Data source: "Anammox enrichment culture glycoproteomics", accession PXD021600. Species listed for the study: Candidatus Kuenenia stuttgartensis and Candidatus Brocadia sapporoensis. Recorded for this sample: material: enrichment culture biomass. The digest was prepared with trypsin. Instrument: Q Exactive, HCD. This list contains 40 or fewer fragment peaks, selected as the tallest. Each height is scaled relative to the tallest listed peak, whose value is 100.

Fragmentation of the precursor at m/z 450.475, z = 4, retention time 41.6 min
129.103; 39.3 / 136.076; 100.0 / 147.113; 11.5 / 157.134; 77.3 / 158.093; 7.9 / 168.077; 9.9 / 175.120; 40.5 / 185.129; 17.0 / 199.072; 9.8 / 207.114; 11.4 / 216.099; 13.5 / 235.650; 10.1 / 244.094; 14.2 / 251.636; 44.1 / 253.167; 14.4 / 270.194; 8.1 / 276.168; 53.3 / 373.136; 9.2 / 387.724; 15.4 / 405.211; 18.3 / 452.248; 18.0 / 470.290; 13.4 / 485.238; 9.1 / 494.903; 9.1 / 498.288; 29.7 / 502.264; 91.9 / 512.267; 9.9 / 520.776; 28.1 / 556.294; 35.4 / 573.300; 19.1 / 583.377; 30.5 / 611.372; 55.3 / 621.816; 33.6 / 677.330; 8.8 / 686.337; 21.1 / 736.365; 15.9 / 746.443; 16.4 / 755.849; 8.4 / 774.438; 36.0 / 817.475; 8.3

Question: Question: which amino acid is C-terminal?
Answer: Arginine [R].

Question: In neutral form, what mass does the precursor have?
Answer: The expression (m/z − 1.00728) × 4 evaluates to 1797.871 Da.

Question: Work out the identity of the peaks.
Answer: 157.134 (a2) | 175.120 (y1) | 774.438 (y7) | 556.294 (y10 2+) | 621.816 (y11 2+) | 520.776 (y9 2+) | 686.337 (y12 2+) | 452.248 (y8 2+) | 185.129 (b2) | 387.724 (y7 2+) | 470.290 (y4-NH3) | 512.267 (y9-NH3 2+) | 373.136 (int NEE) | 677.330 (y12-H2O 2+) | 158.093 (y1-NH3)

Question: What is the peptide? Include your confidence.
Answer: ALNEEMAHEGMVVGRR (very strong, 99%)
Likely co-fragmented peptide: IRPMIYAPETR/3 at m/z 449.58, with 270.194 (b2) | 276.168 (y2) | 405.211 (y3) | 498.288 (b4) | 502.264 (y4) | 573.300 (y5) | 611.372 (b5) | 736.365 (y6)